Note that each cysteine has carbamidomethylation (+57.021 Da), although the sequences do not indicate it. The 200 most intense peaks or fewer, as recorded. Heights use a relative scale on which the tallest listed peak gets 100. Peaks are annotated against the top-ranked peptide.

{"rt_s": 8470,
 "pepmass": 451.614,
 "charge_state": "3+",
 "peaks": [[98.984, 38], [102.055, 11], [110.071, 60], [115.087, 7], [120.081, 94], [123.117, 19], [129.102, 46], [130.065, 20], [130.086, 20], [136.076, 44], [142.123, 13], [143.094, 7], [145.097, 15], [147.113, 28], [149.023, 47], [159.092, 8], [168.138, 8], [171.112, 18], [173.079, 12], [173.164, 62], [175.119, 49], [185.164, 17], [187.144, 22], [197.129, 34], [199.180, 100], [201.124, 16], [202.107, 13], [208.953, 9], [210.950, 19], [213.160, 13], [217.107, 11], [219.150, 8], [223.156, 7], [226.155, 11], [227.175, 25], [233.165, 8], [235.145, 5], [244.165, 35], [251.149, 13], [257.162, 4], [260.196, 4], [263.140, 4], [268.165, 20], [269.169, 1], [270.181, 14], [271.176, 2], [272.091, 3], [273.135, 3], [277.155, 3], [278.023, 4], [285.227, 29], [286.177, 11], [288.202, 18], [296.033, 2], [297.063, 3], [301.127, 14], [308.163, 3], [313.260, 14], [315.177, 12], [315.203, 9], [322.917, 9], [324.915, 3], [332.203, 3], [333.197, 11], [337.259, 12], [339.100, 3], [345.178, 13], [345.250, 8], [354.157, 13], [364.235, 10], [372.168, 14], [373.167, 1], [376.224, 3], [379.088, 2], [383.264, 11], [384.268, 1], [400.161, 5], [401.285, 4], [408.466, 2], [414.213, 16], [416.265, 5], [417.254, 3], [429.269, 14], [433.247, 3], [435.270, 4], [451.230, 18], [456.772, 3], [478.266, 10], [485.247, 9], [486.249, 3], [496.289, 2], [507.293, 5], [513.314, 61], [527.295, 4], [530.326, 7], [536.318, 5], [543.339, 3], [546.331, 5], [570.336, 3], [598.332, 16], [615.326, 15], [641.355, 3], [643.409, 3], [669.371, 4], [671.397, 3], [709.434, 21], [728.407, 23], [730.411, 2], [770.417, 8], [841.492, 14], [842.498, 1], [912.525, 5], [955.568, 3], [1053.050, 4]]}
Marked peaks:
| m/z | ion |
|---|---|
| 147.11 | y1 |
| 244.17 | y2 |
| 315.20 | y3 |
| 478.27 | y4 |
| 615.33 | y5 |
| 308.16 | y5++ |
| 728.41 | y6 |
| 841.49 | y7 |
| 912.53 | y8 |
| 456.77 | y8++ |
| 507.29 | y9++ |
| 376.22 | y10+++ |
| 227.18 | b2 |
| 129.10 | y1-H2O |
| 130.09 | y1-NH3 |
| 226.16 | y2-H2O |
| 546.33 | b10-H2O++ |
| 199.18 | a2 |
| 268.17 | internal LTA-H2O |
| 286.18 | internal LTA |
| 364.24 | internal ILH |
| 372.17 | internal HYA |
| 414.21 | internal LHY |
| 435.27 | internal AILH |
| 485.25 | internal LHYA |
| 527.30 | internal ILHY |
| 110.07 | immonium H |
| 136.08 | immonium Y |
| 269.17 | internal LTA-H2O 13C |
| 486.25 | internal LHYA 13C |
| 842.50 | y7 13C |
Candidate sequences:
- LLLTAILHYAPK	99%
Modified residues: none
Molecular formula: C66H109N15O15
Calculated monoisotopic mass: 1351.8228 Da
Explained intensity: 35%
Bond coverage: 10 of 11
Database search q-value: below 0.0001
Observed mass: 1351.820 Da
Residues whose order the peaks leave open: none
Probable co-eluting peptide: AVVIYVPVPQLR (3+), giving b2 171.11, y1 175.12, b3 270.18, y2 288.20, b4 383.26, y4 513.31, y6 709.43

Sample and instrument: The specimen is from Schistosoma mansoni. Proteins were subjected to digestion with trypsin.